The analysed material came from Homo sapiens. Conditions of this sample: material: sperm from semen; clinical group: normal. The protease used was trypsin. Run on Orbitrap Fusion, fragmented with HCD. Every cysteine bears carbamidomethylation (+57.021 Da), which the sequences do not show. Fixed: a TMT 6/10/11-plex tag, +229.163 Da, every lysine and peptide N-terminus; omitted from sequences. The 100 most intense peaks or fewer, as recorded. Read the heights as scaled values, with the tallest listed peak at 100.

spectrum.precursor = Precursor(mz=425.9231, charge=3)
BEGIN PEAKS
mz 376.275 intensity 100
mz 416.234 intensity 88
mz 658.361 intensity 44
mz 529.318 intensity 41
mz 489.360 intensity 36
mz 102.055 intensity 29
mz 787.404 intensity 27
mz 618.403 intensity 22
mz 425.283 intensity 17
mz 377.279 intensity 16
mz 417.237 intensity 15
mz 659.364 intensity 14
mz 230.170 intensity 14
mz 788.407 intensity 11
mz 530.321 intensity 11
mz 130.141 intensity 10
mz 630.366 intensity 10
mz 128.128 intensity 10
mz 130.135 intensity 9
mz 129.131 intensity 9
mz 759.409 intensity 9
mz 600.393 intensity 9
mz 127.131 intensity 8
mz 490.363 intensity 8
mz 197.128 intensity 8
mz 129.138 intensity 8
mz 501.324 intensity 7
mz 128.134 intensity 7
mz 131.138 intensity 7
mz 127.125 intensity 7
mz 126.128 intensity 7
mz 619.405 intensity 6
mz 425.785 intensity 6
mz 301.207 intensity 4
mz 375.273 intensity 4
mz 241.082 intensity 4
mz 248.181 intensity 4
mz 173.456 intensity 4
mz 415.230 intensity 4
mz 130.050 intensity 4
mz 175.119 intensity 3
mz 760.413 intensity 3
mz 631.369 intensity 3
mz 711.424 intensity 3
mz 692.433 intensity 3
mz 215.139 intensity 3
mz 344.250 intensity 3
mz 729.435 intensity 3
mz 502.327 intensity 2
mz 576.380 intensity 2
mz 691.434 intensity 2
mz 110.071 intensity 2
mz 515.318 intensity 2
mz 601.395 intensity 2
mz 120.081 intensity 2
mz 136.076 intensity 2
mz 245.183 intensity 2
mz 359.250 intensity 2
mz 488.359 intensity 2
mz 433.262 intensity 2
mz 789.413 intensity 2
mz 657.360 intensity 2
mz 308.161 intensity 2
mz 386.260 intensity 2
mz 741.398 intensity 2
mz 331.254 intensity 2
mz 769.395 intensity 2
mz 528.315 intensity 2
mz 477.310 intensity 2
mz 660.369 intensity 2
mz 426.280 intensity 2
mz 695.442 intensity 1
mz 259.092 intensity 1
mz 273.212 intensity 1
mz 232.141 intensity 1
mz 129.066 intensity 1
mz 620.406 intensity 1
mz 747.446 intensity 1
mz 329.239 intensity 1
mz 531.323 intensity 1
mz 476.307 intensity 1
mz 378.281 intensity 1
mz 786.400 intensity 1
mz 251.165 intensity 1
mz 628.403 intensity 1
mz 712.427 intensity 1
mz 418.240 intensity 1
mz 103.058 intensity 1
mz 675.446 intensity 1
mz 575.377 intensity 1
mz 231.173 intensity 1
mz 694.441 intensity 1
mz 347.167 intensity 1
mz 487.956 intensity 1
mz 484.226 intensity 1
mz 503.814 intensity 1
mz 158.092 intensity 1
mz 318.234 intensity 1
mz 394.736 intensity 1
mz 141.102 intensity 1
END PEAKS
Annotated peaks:
376.275  y1
489.360  y2
245.183  y2^2
618.403  y3
747.446  y4
301.207  b1
416.234  b2
529.318  b3
658.361  b4
787.404  b5
359.250  y1-17
600.393  y3-18
729.435  y4-18
769.395  b5-18
273.212  a1
501.324  a3
630.366  a4
759.409  a5
241.082  int(EE-18)
259.092  int(EE)
102.055  imm(E)
230.170  whole tag
126.128  reporter ion
127.125  reporter ion
127.131  reporter ion
128.128  reporter ion
128.134  reporter ion
129.131  reporter ion
129.138  reporter ion
130.135  reporter ion
130.141  reporter ion
131.138  reporter ion
103.058  imm(E) iso1
231.173  whole tag iso1
377.279  y1 iso1
378.281  y1 iso2
417.237  b2 iso1
418.240  b2 iso2
490.363  y2 iso1
502.327  a3 iso1
530.321  b3 iso1
531.323  b3 iso2
601.395  y3-18 iso1
619.405  y3 iso1
620.406  y3 iso2
631.369  a4 iso1
659.364  b4 iso1
660.369  b4 iso2
760.413  a5 iso1
788.407  b5 iso1
789.413  b5 iso2
Interpretation: ADIEEIK, 0.99
Modified residues: only the fixed ones | Molecular formula: C51[13C]8H100N10[15N]2O18 | Theoretical neutral mass: 1274.7488 Da | Precursor mass error: -1.0 ppm | Backbone bonds with an ion: 6 of 6 | Protein: Nucleobindin-2 (NUCB2, P80303) | Location: 78-84 | Neutral mass: 1274.747 Da | Order not shown by the fragments: none